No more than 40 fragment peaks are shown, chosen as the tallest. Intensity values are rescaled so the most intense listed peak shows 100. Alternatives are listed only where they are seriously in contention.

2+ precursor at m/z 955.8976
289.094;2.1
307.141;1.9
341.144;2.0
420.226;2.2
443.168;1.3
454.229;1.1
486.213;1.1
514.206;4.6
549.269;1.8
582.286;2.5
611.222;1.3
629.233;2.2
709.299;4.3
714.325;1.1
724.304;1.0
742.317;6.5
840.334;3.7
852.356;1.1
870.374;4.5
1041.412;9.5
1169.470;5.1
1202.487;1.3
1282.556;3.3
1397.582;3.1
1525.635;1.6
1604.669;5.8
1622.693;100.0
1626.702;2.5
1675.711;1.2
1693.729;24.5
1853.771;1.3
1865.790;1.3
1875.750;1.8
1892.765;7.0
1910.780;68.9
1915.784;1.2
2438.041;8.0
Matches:
* GC[Carbamidomethyl]APGADLQSNMC[Carbamidomethyl]ELC[Carbamidomethyl]K, confident
Modifications: carbamidomethylation on C2, carbamidomethylation on C13 and carbamidomethylation on C16
Chemical formula: C74H123N23O28S4
Calculated monoisotopic mass: 1909.7791 Da
Cleavages seen: 14 of 16
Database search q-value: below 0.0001
Neutral mass: 1909.781 Da
Stretches of unproven order: S10-N11, C16-K17
Peak annotations: b3 = 289.094, y2 = 307.141, internal PGAD = 341.144, y3 = 420.226, b5 = 443.168, internal PGADL = 454.229, a6 = 486.213, b6 = 514.206, y4 = 549.269, internal PGADLQ = 582.286, b7-H2O = 611.222, b7 = 629.233, y5 = 709.299, a8 = 714.325, b8-H2O = 724.304, b8 = 742.317, y6 = 840.334, b9-H2O = 852.356, b9 = 870.374, y8 = 1041.412, y9 = 1169.470, b12 = 1202.487, y10 = 1282.556, y11 = 1397.582, y13 = 1525.635, y14 = 1622.693, y15-H2O = 1675.711, y15 = 1693.729, y16 = 1853.771, prec = 1910.780

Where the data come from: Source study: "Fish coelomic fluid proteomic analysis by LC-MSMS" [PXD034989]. Proteins were subjected to digestion with trypsin. Mass spectrometer used: timsTOF Pro.